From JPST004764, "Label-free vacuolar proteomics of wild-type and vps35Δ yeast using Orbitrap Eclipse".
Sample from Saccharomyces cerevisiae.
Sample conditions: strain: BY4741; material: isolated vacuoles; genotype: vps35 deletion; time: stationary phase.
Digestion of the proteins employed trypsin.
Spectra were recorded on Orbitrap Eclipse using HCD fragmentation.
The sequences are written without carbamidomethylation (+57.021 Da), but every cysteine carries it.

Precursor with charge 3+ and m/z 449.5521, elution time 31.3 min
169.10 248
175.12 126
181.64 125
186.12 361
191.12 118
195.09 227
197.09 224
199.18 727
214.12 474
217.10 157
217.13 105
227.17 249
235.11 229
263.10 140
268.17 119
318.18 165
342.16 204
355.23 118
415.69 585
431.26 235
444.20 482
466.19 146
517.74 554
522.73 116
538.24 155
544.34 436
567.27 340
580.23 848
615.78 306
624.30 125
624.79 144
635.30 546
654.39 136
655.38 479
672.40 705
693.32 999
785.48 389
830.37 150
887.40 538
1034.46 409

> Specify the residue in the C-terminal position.
Arginine, symbol R.

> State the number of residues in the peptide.
Number of residues: 11.

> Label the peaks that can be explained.
- y1, 175.12
- a2, 186.12
- int(GH), 195.09
- b2-NH3, 197.09
- b2, 214.12
- int(FGH), 342.16
- y6²⁺, 415.69
- y7²⁺, 444.20
- y3, 466.19
- y8²⁺, 517.74
- y9²⁺, 567.27
- y4, 580.23
- y10-NH3²⁺, 615.78
- y10²⁺, 624.30
- y5, 693.32
- y6, 830.37
- y7, 887.40
- y8, 1034.46

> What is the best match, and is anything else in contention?
VNVFGHINMCR
Match probability: 99%
Likely co-fragmented peptide: ILQILNGK, 2+, precursor 449.79. Ions: b2 227.17, y3 318.18, b3 355.23, y4 431.26, y5 544.34, y6 672.40, y7 785.48